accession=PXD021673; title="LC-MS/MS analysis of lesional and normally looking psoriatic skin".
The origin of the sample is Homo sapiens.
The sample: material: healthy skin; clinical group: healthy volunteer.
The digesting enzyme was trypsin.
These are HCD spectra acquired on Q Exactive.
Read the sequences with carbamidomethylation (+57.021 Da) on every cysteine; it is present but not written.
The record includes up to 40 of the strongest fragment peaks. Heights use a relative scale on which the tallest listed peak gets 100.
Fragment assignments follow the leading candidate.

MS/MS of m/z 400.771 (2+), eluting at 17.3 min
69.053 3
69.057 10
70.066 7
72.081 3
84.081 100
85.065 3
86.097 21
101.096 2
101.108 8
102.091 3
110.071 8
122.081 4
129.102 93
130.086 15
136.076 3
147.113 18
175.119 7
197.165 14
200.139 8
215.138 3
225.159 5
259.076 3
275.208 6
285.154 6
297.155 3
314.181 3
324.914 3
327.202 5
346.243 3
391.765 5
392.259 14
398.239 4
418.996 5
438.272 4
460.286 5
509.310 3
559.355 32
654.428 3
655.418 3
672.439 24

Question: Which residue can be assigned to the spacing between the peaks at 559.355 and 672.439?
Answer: gap=113.084; residue=leucine or isoleucine (L/I); residue mass=113.084

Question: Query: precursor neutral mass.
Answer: By the relation M = (m/z − 1.00728) × 2, M is 799.527 Da.

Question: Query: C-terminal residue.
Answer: It is lysine (K).

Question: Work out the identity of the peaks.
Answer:
Imm-V	72.081
Imm-K-NH3	84.081
Imm-L/I	86.097
a1	101.108
y1-H2O	129.102
y1-NH3	130.086
y1	147.113
b2-NH3	225.159
y2	275.208
internal VNA	285.154
internal NAK	314.181
internal IVN	327.202
y3	346.243
parent-H2O++	391.765
parent-NH3++	392.259
internal IVNA	398.239
b4-NH3	438.272
y4	460.286
b5-NH3	509.310
y5	559.355
b6	654.428
y6-NH3	655.418
y6	672.439

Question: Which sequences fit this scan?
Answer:
1) KIVNAKK (0.99)

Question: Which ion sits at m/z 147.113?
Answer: It is y1 at m/z 147.113: the last residue (K), charge 1+.

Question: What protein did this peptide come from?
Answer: Tetranectin (CLEC3B, P05452), residues 30 to 36.

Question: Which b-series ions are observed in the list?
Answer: b6.

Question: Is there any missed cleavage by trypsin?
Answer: Yes, 2: after K1 and K6.